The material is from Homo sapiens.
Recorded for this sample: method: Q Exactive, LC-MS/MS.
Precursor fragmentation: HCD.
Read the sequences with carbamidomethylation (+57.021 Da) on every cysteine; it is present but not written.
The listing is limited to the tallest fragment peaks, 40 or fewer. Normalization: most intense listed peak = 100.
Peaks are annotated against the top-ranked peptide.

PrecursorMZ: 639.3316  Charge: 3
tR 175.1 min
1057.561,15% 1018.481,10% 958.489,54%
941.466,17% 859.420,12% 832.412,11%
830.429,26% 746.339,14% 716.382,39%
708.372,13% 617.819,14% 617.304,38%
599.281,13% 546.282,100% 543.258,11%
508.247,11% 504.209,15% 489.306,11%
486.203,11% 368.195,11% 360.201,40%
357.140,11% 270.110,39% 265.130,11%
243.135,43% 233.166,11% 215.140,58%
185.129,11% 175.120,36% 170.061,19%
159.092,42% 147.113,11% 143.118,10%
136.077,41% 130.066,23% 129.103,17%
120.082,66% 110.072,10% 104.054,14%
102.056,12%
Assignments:
175.120	y1
360.201	y3
546.282	y4
716.382	y6
830.429	y7
1057.561	y10
243.135	b2
746.339	b7
859.420	b8
958.489	b9
265.130	y4-NH3(2+)
941.466	y9-NH3
215.140	a2
270.110	int PGD
357.140	int PGDS
504.209	int PGDSF
102.056	immonium E
120.082	immonium F
159.092	immonium W
Possible peptides:
* LEPGDSFLVGANGIWGQR, probability 99%
Modifications: none | Matched intensity: 67% | Bond coverage: 9 of 17 | Source protein: Alanine--glyoxylate aminotransferase (AGXT, P21549) | Protein positions: 94-111 | Species: Homo sapiens | Neutral mass: 1914.973 Da | Residues whose order the peaks leave open: L1-E2, P3-F7, G10-A11, G13-I14, G16-Q17